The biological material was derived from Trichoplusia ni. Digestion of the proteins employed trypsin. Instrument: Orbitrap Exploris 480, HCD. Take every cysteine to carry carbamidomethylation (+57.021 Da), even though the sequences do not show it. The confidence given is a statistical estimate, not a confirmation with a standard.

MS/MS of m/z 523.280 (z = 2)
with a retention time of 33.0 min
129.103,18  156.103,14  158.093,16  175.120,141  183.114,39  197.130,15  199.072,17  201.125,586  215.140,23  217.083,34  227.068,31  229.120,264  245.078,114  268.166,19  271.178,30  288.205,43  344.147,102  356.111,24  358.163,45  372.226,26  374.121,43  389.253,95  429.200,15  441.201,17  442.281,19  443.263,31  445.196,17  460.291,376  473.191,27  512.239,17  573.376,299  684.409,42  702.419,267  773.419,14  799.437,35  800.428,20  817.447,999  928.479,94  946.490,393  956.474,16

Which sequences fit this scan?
{"VEDEIATLR": "secure, 99%"}

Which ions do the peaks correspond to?
y1: 175.120
y2: 288.205
y3: 389.253
y4: 460.291
y5: 573.376
y6: 702.419
y7: 817.447
y8: 946.490
b2: 229.120
b3: 344.147
b4: 473.191
y1-NH3: 158.093
y2-NH3: 271.178
y3-NH3: 372.226
y4-H2O: 442.281
y4-NH3: 443.263
y6-H2O: 684.409
y7-H2O: 799.437
y7-NH3: 800.428
y8-H2O: 928.479
a2: 201.125
a4: 445.196
internal-TL-H2O: 197.130
internal-TL: 215.140
internal-ED-CO: 217.083
internal-ED-H2O: 227.068
internal-ED: 245.078
internal-EDE-H2O: 356.111
internal-DEI: 358.163
internal-EDE: 374.121
internal-DEIA: 429.200